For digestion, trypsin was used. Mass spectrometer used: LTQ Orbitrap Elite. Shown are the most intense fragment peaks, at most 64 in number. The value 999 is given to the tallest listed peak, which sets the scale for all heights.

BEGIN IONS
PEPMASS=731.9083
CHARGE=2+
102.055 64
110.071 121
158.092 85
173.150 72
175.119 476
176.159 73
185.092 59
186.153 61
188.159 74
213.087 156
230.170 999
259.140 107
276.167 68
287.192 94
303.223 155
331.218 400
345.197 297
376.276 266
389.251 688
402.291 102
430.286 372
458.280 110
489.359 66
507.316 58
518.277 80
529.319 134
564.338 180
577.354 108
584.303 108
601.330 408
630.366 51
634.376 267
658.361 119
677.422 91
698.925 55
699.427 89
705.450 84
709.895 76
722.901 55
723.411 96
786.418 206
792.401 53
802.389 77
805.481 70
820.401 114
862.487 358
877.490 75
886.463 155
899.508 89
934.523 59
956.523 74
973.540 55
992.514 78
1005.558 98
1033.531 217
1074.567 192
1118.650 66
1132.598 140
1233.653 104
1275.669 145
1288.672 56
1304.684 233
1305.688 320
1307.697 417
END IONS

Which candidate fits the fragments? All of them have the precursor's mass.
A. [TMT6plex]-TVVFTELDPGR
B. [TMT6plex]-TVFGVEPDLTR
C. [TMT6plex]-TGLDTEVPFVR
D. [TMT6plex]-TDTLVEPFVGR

Best fit: B
The counts of b and y ions that match are 5 for A, 13 for B, 3 for C and 3 for D.

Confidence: 0.99
Fragment assignments: 102.055 [imm E], 158.092 [y1-NH3], 175.119 [y1], 185.092 [internal PD-CO], 213.087 [internal PD], 230.170 [cleaved tag], 259.140 [y2-NH3], 276.167 [y2], 303.223 [a1], 331.218 [b1], 389.251 [y3], 402.291 [a2], 430.286 [b2], 577.354 [b3], 584.303 [y5-NH3], 601.330 [y5], 634.376 [b4], 722.901 [p-H2O²⁺], 862.487 [b6], 886.463 [y8], 1033.531 [y9], 1074.567 [b8], 1132.598 [y10]